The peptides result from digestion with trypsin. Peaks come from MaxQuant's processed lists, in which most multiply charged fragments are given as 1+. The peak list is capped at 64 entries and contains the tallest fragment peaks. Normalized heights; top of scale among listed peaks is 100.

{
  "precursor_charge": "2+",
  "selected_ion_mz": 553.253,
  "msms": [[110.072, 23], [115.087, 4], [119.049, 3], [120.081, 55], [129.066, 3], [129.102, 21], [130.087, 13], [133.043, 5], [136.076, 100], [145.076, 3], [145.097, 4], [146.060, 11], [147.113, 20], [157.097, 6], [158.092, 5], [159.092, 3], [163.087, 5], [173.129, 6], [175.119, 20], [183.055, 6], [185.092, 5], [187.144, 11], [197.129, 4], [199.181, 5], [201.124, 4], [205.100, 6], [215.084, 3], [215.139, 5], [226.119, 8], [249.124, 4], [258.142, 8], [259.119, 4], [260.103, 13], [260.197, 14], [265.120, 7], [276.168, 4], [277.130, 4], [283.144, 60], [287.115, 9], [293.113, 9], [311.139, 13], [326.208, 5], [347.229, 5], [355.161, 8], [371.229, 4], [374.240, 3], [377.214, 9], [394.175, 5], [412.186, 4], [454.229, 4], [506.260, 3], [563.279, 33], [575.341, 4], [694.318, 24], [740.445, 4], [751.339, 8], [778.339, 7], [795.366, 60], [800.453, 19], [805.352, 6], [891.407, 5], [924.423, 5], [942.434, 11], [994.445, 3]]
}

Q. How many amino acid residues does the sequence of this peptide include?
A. Residue count: 9.

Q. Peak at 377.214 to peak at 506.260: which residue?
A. The difference is 129.046, which corresponds to glutamate (E), residue mass 129.043.

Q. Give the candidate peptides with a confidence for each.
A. YFTMGETTR (0.99)

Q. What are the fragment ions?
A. 136.08 -> Y immonium | 283.14 -> a2 | 795.37 -> y7 | 120.08 -> F immonium | 563.28 -> y5 | 694.32 -> y6 | 175.12 -> y1 | 311.14 -> b2 | 942.43 -> y8 | 377.21 -> y3 | 778.34 -> y7-NH3 | 924.42 -> y8-H2O | 394.18 -> b3-H2O | 158.09 -> y1-NH3 | 412.19 -> b3 | 276.17 -> y2 | 249.12 -> internal FT | 506.26 -> y4

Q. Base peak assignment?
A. The peak at m/z 136.076 is the ion Y immonium, which here means the immonium ion of tyrosine.

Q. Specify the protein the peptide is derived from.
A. tRNA (guanine(10)-N(2))-methyltransferase TRMT11 (LOC118270009, A0A9R0D5Z8, Spodoptera frugiperda), residues 460 to 468 (shared; other genes: 1).